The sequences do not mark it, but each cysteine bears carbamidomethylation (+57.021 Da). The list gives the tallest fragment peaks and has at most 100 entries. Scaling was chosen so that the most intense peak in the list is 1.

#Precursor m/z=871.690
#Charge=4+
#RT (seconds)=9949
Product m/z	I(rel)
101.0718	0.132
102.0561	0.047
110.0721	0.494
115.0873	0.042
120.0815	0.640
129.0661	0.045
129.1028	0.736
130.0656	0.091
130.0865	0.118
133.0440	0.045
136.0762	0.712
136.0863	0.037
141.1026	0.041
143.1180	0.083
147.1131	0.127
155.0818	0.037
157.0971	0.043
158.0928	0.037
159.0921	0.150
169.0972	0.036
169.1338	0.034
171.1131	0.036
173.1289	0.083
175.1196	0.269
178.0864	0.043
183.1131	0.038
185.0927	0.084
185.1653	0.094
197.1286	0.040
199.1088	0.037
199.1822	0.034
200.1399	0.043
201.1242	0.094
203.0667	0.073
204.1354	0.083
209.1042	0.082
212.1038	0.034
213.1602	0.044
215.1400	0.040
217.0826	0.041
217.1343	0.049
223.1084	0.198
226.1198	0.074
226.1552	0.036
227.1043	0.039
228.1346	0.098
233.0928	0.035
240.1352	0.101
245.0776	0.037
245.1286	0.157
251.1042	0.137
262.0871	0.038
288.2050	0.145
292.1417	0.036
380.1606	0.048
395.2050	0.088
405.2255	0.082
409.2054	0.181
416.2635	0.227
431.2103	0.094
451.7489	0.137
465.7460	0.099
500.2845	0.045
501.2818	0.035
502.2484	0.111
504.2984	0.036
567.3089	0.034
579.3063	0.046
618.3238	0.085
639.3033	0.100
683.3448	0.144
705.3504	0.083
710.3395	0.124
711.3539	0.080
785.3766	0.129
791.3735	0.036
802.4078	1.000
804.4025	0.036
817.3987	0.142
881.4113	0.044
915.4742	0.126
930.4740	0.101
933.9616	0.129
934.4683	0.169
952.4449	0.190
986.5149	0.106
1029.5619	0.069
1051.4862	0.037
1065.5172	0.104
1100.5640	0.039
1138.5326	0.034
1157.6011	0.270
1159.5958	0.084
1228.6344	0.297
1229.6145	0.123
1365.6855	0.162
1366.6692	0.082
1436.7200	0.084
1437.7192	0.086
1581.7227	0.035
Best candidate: YSFKGPHLVQSDGTVPFWAHAGNAIPSSDQIR with an M+1 precursor [90%]
Chemical formula: C158H232N44O46; Calculated mass: 3481.7167 Da; Intensity explained: 71%; Bond coverage: 19 of 31; Species: Homo sapiens; Precursor neutral mass: 3482.731 Da (M+1 peak); Stretches of unproven order: Y1-S2, F3-G5, P6-H7, S11-V15, P16-W18, A21-G22, S28-D29
Ion assignments: y7 = 802.4078; Y immonium = 136.0762; F immonium = 120.0815; H immonium = 110.0721; y12 = 1228.6344; b10 = 1157.6011; y1 = 175.1196; y3 = 416.2635; a2 = 223.1084; b7++ = 409.2054; y17++ 13C = 934.4683; y13 = 1365.6855; int. PF = 245.1286; W immonium = 159.0921; y2 = 288.2050; y13++ = 683.3448; b7 = 817.3987; b2 = 251.1042; Q immonium = 101.0718; y17++ = 933.9616; y7-NH3 = 785.3766; y8 = 915.4742; y14-NH3++ = 710.3395; y9 = 986.5149; b8 = 930.4740; int. PFWAH = 639.3033; b8++ = 465.7460; int. VQ = 228.1346; int. TV = 201.1242; int. PFW = 431.2103; int. LV-CO = 185.1653; y14 13C = 1437.7192; y5 = 618.3238; y14 = 1436.7200; int. PS = 185.0927; int. TV-CO = 173.1289; y6 = 705.3504; int. AH = 209.1042; int. GPHL = 405.2255; int. SD = 203.0667; b9 = 1029.5619; int. PF-CO = 217.1343; b3-H2O = 380.1606; b10++ = 579.3063; int. AG = 129.0661; int. LV = 213.1602; int. VQ-CO = 200.1399; int. PS-CO = 157.0971; int. VP = 197.1286; y10 = 1100.5640; int. TV-H2O = 183.1131; y1-NH3 = 158.0928; int. GP = 155.0818; b5++ = 292.1417; b2-H2O = 233.0928; int. VP-CO = 169.1338

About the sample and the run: The sample under study is from Homo sapiens. The sample: material: peripheral blood mononuclear cells; treatment: untreated control; extract: cytoplasmic proteins; method: LC-MS/MS, Q Exactive. Digestion of the proteins employed trypsin. Fragmentation technique: HCD.